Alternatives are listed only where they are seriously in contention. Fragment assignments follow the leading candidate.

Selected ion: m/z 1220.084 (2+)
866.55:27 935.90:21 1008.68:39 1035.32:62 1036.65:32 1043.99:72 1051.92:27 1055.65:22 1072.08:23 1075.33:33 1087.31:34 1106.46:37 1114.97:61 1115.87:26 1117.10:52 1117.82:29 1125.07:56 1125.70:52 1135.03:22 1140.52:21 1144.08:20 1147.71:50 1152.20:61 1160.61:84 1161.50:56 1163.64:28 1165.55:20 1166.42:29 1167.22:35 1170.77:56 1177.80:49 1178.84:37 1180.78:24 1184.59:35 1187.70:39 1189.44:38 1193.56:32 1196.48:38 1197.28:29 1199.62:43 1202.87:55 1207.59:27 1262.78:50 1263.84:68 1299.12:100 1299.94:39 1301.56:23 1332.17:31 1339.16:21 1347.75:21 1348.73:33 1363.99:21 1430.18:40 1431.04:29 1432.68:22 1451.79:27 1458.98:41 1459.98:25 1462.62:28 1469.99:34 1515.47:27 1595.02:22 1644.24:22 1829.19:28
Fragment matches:
1177.80 → y11
1363.99 → y13
1147.71 → b11
1262.78 → b12
1458.98 → b14
1829.19 → b18
1178.84 → y11 13C
1459.98 → b14 13C
Leading candidate: GPLENLSDHLADPVANNAWAYAT - 75%; another sequence or form - 25%
Neutral mass: 2438.153 Da

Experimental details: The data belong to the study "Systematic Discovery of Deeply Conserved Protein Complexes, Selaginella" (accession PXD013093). The sample was obtained from Selaginella moellendorffii. Conditions of this sample: run type: fraction series; material: green tissue; extract: native protein extract, size exclusion chromatography; fraction: SEC fraction 06. The proteins underwent trypsin digestion. What were the spectra measured on? Orbitrap Fusion Lumos. The fragment scans are low resolution (about ±0.5 m/z).